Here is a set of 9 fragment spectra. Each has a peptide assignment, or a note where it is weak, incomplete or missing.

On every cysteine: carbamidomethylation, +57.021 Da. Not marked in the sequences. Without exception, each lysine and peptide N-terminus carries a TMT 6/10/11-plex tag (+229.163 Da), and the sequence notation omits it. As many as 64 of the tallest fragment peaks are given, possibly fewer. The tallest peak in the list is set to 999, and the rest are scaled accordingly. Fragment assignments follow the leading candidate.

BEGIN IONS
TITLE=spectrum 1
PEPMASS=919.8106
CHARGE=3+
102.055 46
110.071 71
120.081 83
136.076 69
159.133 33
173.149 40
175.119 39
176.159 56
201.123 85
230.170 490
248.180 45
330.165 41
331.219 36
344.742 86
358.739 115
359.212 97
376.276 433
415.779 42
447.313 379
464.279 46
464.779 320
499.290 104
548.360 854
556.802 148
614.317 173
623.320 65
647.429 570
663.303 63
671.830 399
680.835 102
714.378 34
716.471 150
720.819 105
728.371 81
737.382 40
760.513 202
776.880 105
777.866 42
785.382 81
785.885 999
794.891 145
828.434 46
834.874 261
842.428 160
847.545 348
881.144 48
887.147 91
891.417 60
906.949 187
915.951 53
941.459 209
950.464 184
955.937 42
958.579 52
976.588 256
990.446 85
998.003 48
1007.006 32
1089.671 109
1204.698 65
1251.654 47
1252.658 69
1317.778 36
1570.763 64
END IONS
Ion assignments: {"376.276": "y1", "447.313": "y2", "548.360": "y3", "647.429": "y4", "760.513": "y5", "847.545": "y6", "976.588": "y7", "1089.671": "y8", "1204.698": "y9", "1317.778": "y10", "359.212": "b1", "716.471": "b2", "358.739": "b2²⁺", "464.779": "b4²⁺", "663.303": "b7²⁺", "720.819": "b8²⁺", "834.874": "b10²⁺", "891.417": "b11²⁺", "955.937": "b12²⁺", "958.579": "y7-H2O", "499.290": "b5-H3PO4²⁺", "556.802": "b6-H3PO4²⁺", "614.317": "b7-H3PO4²⁺", "671.830": "b8-H3PO4²⁺", "728.371": "b9-H3PO4²⁺", "1570.763": "b10-H3PO4", "785.885": "b10-H3PO4²⁺", "842.428": "b11-H3PO4²⁺", "906.949": "b12-H3PO4²⁺", "950.464": "b13-H3PO4²⁺", "990.446": "b13-H2O²⁺", "1007.006": "b14-H3PO4²⁺", "331.219": "a1", "887.147": "prec-H3PO4³⁺", "201.123": "int. SL", "330.165": "int. IES", "102.055": "imm E", "230.170": "intact tag"}
Possible identities:
#1 EKPDS[Phospho]DDDLDIESLVTAK: 0.99
Modifications: phosphorylation on S5
Calculated mass: 2756.3977 Da
Mass error: +4.4 ppm
Bonds covered: 14 of 17
Organism: Rattus norvegicus
Measured neutral mass: 2756.410 Da
Order not shown by the fragments: P3-D4, S5-D7

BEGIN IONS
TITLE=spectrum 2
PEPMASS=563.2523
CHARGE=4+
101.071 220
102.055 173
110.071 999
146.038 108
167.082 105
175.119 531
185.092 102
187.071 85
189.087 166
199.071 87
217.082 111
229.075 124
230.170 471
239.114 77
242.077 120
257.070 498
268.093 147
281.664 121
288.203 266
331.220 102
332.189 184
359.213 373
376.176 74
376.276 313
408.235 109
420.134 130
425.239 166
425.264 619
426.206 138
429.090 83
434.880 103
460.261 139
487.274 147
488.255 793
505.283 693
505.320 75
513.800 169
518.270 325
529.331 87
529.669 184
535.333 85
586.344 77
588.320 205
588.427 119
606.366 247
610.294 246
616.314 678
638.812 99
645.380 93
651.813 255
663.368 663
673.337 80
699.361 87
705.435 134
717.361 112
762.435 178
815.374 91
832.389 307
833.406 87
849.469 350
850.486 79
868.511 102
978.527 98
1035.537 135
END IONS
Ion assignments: {"175.119": "y1", "288.203": "y2", "425.264": "y3", "281.664": "y4²⁺", "663.368": "y5", "332.189": "y5²⁺", "762.435": "y6", "849.469": "y7", "425.239": "y7²⁺", "1035.537": "y9", "518.270": "y9²⁺", "359.213": "b1", "488.255": "b2", "616.314": "b3", "717.361": "b4", "832.389": "b5", "408.235": "y3-NH3", "610.294": "y11-H3PO4²⁺", "331.220": "a1", "460.261": "a2", "588.320": "a3", "187.071": "int. GE", "189.087": "int. TD-CO", "199.071": "int. TD-H2O", "217.082": "int. TD", "239.114": "int. TH", "101.071": "imm Q", "102.055": "imm E", "110.071": "imm H", "230.170": "intact tag"}
Possible identities:
#1 EEQTDTS[Phospho]DGESVTHHIR: 0.95
Modifications: phosphorylation on S7
Calculated mass: 2248.9800 Da
Mass error: +0.0 ppm
Bonds covered: 13 of 16
Organism: Rattus norvegicus
Measured neutral mass: 2248.980 Da
Order not shown by the fragments: T6-D8, G9-E10

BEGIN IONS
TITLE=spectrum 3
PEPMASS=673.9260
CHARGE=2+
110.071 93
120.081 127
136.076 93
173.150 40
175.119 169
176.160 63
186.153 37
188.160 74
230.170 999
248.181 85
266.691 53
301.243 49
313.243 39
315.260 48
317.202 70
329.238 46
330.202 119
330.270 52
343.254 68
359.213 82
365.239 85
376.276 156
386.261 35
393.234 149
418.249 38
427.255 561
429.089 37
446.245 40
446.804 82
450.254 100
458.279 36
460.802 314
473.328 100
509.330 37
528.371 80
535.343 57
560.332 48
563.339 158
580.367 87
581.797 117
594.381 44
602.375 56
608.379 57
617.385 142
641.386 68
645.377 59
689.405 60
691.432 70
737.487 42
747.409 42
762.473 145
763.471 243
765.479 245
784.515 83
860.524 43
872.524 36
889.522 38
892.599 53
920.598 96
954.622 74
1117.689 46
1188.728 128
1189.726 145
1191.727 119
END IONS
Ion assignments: {"330.202": "y3", "427.255": "y4", "784.515": "y5", "954.622": "y7", "393.234": "b1", "450.254": "b2", "563.339": "b3", "920.598": "b4", "460.802": "b4²⁺", "509.330": "b5²⁺", "608.379": "b7²⁺", "365.239": "a1", "535.343": "a3", "892.599": "a4", "528.371": "int. GLK", "136.076": "imm Y", "230.170": "intact tag"}
Possible identities:
#1 YGLKPPTL: 0.99
Modifications: only the fixed ones
Calculated mass: 1345.8375 Da
Mass error: -0.1 ppm
Bonds covered: 6 of 7
Organism: Rattus norvegicus
Measured neutral mass: 1345.837 Da
Order not shown by the fragments: P6-T7

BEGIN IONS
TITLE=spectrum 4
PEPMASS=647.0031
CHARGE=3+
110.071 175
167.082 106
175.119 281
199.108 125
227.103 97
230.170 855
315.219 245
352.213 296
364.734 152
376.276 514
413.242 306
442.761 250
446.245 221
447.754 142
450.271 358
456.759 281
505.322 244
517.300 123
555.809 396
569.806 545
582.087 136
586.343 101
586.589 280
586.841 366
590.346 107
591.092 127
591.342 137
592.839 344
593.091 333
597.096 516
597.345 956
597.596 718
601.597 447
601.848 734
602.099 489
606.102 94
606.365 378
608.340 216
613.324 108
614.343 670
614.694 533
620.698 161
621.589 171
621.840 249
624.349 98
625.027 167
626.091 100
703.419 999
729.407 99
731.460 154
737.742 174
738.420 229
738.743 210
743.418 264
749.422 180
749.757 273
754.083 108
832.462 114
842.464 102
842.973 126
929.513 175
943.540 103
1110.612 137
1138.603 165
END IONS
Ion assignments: {"376.276": "y1", "505.322": "y2", "606.365": "y3", "703.419": "y4", "352.213": "y4²⁺", "832.462": "y5", "929.513": "y6", "413.242": "b6-H3PO4²⁺", "456.759": "b7-H3PO4²⁺", "1138.603": "b9-H3PO4", "569.806": "b9-H3PO4²⁺", "614.343": "prec-H3PO4³⁺", "230.170": "intact tag"}
Possible identities:
#1 RSPSVS[Phospho]SPEPTEK: 0.70
#2 RS[Phospho]PSVSSPEPTEK: 0.10
#3 RSPS[Phospho]VSSPEPTEK: 0.10
#4 RSPSVSS[Phospho]PEPTEK: 0.10
Positional isomers that this scan does not fully resolve.
Organism: Rattus norvegicus
Measured neutral mass: 1937.987 Da

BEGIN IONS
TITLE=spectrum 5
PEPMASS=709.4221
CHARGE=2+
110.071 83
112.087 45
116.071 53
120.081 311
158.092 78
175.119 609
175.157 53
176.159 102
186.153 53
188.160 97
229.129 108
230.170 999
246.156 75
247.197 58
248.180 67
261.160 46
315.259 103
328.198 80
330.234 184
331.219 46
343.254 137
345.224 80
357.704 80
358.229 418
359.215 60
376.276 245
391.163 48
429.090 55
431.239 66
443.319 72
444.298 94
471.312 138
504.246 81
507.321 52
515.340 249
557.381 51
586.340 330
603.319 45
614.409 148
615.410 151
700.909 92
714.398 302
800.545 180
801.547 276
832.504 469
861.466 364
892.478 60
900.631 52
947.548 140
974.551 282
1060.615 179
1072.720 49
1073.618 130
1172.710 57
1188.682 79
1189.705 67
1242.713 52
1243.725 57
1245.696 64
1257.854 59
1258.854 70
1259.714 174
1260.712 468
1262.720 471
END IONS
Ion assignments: {"175.119": "y1", "246.156": "y2", "345.224": "y3", "444.298": "y4", "557.381": "y5", "832.504": "y7", "1060.615": "y9", "358.229": "b1", "471.312": "b2", "586.340": "b3", "714.398": "b4", "861.466": "b5", "974.551": "b6", "1073.618": "b7", "1243.725": "b9", "158.092": "y1-NH3", "229.129": "y2-NH3", "328.198": "y3-NH3", "330.234": "a1", "443.319": "a2", "700.909": "prec-NH3²⁺", "261.160": "int. FL", "391.163": "int. DQF", "504.246": "int. IDQF", "112.087": "imm R-NH3", "120.081": "imm F", "230.170": "intact tag"}
Possible identities:
#1 QIDQFLVVAR: 0.99
Modifications: only the fixed ones
Calculated mass: 1416.8292 Da
Mass error: +0.3 ppm
Bonds covered: 9 of 9
Measured neutral mass: 1416.830 Da
Order not shown by the fragments: none

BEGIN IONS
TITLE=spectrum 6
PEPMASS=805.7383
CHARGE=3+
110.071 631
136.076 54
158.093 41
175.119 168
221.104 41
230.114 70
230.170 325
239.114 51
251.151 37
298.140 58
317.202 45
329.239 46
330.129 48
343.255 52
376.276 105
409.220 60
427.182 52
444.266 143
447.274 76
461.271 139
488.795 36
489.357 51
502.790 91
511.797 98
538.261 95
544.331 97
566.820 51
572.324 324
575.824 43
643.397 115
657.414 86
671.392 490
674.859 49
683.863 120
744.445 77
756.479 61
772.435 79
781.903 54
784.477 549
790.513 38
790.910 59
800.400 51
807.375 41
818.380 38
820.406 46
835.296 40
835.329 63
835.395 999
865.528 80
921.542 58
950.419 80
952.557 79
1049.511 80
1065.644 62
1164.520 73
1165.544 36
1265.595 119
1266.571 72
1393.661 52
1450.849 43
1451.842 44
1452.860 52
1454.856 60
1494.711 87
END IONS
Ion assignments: {"175.119": "y1", "409.220": "y3", "538.261": "y4", "835.395": "y7", "950.419": "y8", "1164.520": "y10", "329.239": "b1", "444.266": "b2", "572.324": "b3", "671.392": "b4", "784.477": "b5", "921.542": "b6", "461.271": "b6²⁺", "511.797": "b7²⁺", "575.824": "b8²⁺", "683.863": "b10²⁺", "790.910": "b12²⁺", "158.093": "y1-NH3", "502.790": "b7-H2O²⁺", "566.820": "b8-H2O²⁺", "674.859": "b10-H2O²⁺", "781.903": "b12-H2O²⁺", "544.331": "a3", "643.397": "a4", "756.479": "a5", "221.104": "int. HT-H2O", "230.114": "int. TQ", "239.114": "int. HT", "251.151": "int. LH", "298.140": "int. PAE", "330.129": "int. DVD", "427.182": "int. DVDP", "110.071": "imm H", "136.076": "imm Y", "230.170": "intact tag"}
Possible identities:
#1 VDQVLHTQTDVDPAEEYAR: 0.99
Modifications: only the fixed ones
Calculated mass: 2414.1917 Da
Mass error: +0.6 ppm
Bonds covered: 15 of 18
Organism: Rattus norvegicus
Measured neutral mass: 2414.193 Da
Order not shown by the fragments: P13-E15, Y17-A18

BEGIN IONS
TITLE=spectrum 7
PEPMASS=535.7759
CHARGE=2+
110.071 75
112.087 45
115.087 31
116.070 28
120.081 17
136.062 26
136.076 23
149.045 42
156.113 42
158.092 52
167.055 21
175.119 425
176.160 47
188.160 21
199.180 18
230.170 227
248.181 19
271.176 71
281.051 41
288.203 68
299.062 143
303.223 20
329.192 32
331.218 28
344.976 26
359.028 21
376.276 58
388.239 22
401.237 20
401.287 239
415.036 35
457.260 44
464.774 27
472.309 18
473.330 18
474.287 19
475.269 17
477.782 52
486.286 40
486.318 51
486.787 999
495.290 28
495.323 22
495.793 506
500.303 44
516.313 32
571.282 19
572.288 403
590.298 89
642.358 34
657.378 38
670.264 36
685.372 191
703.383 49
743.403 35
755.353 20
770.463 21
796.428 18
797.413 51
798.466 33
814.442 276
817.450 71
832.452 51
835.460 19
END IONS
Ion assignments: {"175.119": "y1", "288.203": "y2", "401.287": "y3", "516.313": "y4", "331.218": "b1", "388.239": "b2", "670.264": "b4", "158.092": "y1-NH3", "271.176": "y2-NH3", "642.358": "y6-H3PO4", "457.260": "b3-H3PO4", "572.288": "b4-H3PO4", "685.372": "b5-H3PO4", "303.223": "a1", "486.787": "prec-H3PO4²⁺", "112.087": "imm R-NH3", "230.170": "intact tag"}
Possible identities:
#1 TGS[Phospho]DIIR: 0.99
Modifications: phosphorylation on S3
Calculated mass: 1069.5372 Da
Mass error: +0.1 ppm
Bonds covered: 6 of 6
Organism: Rattus norvegicus
Measured neutral mass: 1069.537 Da
Order not shown by the fragments: none

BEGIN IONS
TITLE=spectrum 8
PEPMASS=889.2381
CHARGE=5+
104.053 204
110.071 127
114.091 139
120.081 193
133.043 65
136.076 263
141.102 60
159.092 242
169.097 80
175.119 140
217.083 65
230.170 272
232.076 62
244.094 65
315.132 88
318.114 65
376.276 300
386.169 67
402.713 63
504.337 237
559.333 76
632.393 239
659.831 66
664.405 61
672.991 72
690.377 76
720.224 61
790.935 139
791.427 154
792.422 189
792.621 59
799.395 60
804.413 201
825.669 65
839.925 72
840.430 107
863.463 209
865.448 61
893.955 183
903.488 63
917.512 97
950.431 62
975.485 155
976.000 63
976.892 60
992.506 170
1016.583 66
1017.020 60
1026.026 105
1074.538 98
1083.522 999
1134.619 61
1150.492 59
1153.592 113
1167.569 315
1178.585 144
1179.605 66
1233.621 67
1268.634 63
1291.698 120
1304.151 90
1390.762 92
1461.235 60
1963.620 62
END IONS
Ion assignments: {"376.276": "y1", "504.337": "y2", "632.393": "y3", "792.422": "y4", "863.463": "y5", "992.506": "y6", "1178.585": "y7", "559.333": "b3", "690.377": "b4", "804.413": "b5", "917.512": "b6", "1016.583": "b7", "865.448": "b13²⁺", "893.955": "b14²⁺", "975.485": "b15²⁺", "1083.522": "b17²⁺", "1167.569": "b19²⁺", "141.102": "int. PA-CO", "169.097": "int. PA", "217.083": "int. TD", "232.076": "int. AC", "244.094": "int. QD", "315.132": "int. AQD", "318.114": "int. DAM", "386.169": "int. AAQD", "104.053": "imm M", "133.043": "imm C(cam)", "136.076": "imm Y", "159.092": "imm W", "230.170": "intact tag"}
Possible identities:
#1 DTLMNLVQGNREEGYTDPAMAAQDAMVLWEACQQK: 0.99
Modifications: only the fixed ones
Calculated mass: 4441.1217 Da
Mass error: +7.3 ppm
Bonds covered: 17 of 34
Measured neutral mass: 4441.154 Da
Order not shown by the fragments: D1-L3, Q8-E13, T16-D17, P18-A19, M20-L28

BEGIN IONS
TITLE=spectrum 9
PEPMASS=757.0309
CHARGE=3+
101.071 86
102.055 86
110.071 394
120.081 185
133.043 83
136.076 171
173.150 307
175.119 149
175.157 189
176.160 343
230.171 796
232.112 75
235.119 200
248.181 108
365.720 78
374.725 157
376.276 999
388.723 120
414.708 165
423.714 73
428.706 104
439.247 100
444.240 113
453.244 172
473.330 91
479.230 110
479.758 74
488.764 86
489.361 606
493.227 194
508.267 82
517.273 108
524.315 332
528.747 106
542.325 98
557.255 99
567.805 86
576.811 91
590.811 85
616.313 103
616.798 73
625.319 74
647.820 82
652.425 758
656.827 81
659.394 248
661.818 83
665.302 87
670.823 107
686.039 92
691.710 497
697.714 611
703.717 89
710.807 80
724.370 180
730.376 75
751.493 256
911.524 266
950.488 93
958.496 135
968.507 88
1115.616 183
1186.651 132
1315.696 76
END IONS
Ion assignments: {"376.276": "y1", "489.361": "y2", "652.425": "y3", "751.493": "y4", "911.524": "y5", "1115.616": "y7", "1186.651": "y8", "1315.696": "y9", "517.273": "y11³⁺", "428.706": "b5-H3PO4²⁺", "493.227": "b6-H3PO4²⁺", "528.747": "b7-H3PO4²⁺", "557.255": "b8-H3PO4²⁺", "710.807": "b10-H3PO4²⁺", "724.370": "prec-H3PO4³⁺", "102.055": "imm E", "110.071": "imm H", "120.081": "imm F", "133.043": "imm C(cam)", "136.076": "imm Y", "230.171": "intact tag"}
Possible identities:
#1 S[Phospho]RS[Phospho]PHEAGFCVYLK: 0.99
Modifications: phosphorylation on S1 and phosphorylation on S3
Calculated mass: 2268.0569 Da
Mass error: +6.1 ppm
Bonds covered: 9 of 13
Organism: Rattus norvegicus
Measured neutral mass: 2268.071 Da
Order not shown by the fragments: S1-S3, P4-H5, G8-F9

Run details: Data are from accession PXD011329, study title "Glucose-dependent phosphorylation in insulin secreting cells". The sample is from Rattus norvegicus. Proteolysis: trypsin. The measurements were made on LTQ Orbitrap Elite.